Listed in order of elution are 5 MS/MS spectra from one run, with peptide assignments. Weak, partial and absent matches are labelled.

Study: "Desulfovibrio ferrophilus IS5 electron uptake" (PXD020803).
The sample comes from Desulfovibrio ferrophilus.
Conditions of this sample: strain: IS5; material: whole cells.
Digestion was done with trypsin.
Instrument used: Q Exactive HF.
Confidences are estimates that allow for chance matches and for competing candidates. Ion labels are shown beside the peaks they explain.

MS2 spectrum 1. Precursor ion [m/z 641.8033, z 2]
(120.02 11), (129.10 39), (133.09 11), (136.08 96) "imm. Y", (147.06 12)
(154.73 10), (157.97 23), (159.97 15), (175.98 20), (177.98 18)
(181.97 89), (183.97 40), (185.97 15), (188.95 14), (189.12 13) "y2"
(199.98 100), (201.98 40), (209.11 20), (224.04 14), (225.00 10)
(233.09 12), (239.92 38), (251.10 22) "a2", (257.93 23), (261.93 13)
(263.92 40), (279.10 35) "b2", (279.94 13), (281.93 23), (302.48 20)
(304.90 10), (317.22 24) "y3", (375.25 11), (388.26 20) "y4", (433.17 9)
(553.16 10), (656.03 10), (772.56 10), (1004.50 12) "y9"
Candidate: YDEAEC[+71.0371]IAKGL - 0.70
Precursor neutral mass: 1281.592 Da

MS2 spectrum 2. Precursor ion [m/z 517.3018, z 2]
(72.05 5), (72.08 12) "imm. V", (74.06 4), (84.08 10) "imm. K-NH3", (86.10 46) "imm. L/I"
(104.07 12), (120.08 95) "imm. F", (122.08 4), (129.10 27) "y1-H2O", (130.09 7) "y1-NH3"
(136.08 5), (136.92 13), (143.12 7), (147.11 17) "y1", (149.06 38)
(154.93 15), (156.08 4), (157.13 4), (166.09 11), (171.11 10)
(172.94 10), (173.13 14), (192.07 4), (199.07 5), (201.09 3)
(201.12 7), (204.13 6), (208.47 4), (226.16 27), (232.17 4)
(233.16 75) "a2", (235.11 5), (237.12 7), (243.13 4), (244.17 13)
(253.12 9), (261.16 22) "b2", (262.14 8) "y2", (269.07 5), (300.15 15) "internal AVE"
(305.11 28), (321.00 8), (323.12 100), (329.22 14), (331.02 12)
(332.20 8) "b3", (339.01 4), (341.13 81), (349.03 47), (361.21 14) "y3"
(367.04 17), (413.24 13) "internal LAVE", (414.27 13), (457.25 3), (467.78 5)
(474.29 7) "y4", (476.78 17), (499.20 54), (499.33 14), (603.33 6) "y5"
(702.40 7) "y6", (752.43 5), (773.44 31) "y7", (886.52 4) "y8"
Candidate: FLAVEIVDK - 0.99
Modifications: none
Precursor neutral mass: 1032.589 Da
Cleavage: one end was not made by the enzyme

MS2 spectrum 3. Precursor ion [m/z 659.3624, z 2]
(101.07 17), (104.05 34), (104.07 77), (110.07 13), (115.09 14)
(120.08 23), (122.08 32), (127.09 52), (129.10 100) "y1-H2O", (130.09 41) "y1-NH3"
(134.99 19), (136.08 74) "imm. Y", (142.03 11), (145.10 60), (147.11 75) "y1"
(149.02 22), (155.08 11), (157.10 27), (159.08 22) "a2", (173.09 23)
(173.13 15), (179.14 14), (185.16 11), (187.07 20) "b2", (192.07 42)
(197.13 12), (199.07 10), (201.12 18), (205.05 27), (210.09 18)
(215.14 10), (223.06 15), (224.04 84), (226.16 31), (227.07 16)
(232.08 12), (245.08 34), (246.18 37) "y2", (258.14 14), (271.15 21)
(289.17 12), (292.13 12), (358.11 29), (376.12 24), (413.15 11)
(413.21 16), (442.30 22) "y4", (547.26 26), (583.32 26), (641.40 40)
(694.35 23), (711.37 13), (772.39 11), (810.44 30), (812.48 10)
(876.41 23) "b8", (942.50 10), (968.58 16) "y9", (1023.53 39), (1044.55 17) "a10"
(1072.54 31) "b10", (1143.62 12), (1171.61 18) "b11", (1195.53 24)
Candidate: DAYGVDRVPVVK - 0.65
Precursor neutral mass: 1316.710 Da

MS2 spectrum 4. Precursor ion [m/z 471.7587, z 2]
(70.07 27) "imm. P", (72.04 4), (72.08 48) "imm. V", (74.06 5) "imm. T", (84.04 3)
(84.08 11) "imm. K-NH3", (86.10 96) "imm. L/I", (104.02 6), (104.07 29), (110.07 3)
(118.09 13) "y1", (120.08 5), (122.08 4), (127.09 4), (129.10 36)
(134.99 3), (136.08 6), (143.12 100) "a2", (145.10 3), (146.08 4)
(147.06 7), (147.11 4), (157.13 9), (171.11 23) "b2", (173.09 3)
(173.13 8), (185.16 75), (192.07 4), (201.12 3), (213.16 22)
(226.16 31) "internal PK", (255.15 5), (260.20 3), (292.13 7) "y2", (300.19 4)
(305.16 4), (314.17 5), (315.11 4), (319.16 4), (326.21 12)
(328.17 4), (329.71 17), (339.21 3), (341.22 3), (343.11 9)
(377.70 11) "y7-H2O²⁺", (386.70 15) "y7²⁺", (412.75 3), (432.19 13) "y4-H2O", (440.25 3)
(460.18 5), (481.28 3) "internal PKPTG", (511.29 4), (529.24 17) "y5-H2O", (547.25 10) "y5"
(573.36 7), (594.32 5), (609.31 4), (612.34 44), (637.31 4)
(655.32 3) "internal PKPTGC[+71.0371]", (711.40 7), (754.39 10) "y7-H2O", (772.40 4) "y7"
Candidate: GLPKPTGC[+71.0371]V - 0.40
Precursor neutral mass: 941.503 Da

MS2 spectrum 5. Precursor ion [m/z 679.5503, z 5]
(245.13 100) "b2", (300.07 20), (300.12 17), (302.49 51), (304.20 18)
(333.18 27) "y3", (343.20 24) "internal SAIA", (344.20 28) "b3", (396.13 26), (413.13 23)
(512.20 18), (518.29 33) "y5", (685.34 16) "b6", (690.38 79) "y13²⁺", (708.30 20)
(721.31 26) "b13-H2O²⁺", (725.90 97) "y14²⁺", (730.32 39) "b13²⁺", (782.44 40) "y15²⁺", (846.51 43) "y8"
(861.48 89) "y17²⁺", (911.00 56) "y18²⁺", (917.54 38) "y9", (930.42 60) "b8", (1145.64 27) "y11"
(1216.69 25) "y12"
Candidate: MLVFGHMNPDTDTIVSAIAYADLASKLGKDAK picked at isotope +1 - 0.99
Modifications: none
Precursor neutral mass: 3392.715 Da (M+1 peak)